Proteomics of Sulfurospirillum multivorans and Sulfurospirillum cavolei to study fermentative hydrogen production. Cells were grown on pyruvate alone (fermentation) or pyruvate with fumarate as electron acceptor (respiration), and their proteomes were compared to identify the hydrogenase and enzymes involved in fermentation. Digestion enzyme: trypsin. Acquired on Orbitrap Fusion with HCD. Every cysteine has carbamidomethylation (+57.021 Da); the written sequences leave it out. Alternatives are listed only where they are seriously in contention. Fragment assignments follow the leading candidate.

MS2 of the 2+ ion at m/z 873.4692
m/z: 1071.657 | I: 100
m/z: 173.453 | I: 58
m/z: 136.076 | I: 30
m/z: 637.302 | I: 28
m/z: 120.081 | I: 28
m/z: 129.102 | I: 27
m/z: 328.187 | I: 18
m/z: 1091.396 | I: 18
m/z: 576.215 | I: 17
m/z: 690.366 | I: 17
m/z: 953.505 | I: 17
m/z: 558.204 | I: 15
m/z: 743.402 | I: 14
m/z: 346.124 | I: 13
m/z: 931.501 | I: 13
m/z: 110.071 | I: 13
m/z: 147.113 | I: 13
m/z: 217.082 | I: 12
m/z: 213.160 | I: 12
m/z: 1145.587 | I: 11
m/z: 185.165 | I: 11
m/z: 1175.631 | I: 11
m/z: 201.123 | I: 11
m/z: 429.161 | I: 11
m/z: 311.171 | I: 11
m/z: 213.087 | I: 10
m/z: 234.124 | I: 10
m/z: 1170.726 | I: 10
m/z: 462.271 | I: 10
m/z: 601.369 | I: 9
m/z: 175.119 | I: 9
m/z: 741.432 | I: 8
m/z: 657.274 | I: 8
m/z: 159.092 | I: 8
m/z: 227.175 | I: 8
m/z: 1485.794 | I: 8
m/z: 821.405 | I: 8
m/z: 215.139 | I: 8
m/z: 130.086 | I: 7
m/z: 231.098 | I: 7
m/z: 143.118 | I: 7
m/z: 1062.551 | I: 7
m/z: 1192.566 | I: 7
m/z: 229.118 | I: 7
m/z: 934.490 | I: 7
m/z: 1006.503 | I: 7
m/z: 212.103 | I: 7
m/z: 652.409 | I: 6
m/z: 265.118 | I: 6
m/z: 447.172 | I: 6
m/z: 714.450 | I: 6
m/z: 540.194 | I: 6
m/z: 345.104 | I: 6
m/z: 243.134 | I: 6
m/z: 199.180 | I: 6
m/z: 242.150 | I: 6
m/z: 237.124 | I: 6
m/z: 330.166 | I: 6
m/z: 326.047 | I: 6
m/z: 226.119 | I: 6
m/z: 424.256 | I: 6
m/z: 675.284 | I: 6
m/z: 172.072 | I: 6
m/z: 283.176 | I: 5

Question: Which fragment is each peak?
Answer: 147.113 y1 +K, 601.369 y6, 714.450 y7 +L, 1071.657 y10 +PFL, 1170.726 y11 +V, 217.082 b2 +TD, 346.124 b3 +E, 447.172 b4 +T, 576.215 b5 +E, 675.284 b6 +V, 129.102 y1-H2O, 130.086 y1-NH3, 201.123 y2-NH3, 429.161 b4-H2O, 558.204 b5-H2O, 657.274 b6-H2O, 330.166 int(TEV), 120.081 immonium F

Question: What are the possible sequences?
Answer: TDETEVPFLLAQALAK, 99%

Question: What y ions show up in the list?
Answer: y1, y6, y7, y10 and y11.

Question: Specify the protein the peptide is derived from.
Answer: Arsenate reductase, chain A (SMUL_3146, A0AA86AR00, Sulfurospirillum multivorans), residues 556 to 571.